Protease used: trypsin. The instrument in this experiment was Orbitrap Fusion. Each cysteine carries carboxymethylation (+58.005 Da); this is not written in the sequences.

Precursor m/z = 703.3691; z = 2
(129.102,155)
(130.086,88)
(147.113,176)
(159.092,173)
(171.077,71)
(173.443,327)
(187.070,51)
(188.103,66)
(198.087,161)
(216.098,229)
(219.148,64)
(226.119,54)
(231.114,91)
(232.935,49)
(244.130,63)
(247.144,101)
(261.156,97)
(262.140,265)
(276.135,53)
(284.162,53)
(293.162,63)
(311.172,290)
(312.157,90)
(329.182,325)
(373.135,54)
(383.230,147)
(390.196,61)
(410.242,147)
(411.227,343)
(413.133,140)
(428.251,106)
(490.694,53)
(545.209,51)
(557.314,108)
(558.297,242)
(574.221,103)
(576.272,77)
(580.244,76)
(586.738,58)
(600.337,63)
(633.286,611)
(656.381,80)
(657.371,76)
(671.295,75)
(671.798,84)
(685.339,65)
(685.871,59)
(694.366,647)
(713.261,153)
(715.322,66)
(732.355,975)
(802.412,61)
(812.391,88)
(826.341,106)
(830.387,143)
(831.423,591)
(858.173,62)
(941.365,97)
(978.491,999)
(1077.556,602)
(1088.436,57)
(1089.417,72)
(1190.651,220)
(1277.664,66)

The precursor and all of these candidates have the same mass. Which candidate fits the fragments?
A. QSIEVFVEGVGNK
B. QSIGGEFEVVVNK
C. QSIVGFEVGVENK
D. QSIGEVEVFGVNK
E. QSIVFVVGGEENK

Option E: QSIVFVVGGEENK. Count of matched b and y ions: 7 for A, 7 for B, 10 for C, 7 for D and 14 for E.

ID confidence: 99%
Peak assignments: {"147.11": "y(1)", "261.16": "y(2)", "390.20": "y(3)", "576.27": "y(5)", "633.29": "y(6)", "732.36": "y(7)", "831.42": "y(8)", "978.49": "y(9)", "1077.56": "y(10)", "1190.65": "y(11)", "1277.66": "y(12)", "216.10": "b(2)", "329.18": "b(3)", "428.25": "b(4)", "129.10": "y(1)-H2O", "130.09": "y(1)-NH3", "244.13": "y(2)-NH3", "715.32": "y(7)-NH3", "198.09": "b(2)-H2O", "311.17": "b(3)-H2O", "312.16": "b(3)-NH3", "410.24": "b(4)-H2O", "411.23": "b(4)-NH3", "557.31": "b(5)-H2O", "558.30": "b(5)-NH3", "656.38": "b(6)-H2O", "657.37": "b(6)-NH3", "188.10": "a(2)", "694.37": "parent-H2O++", "187.07": "internal GE", "219.15": "internal VF-CO", "247.14": "internal VF", "373.14": "internal EEN"}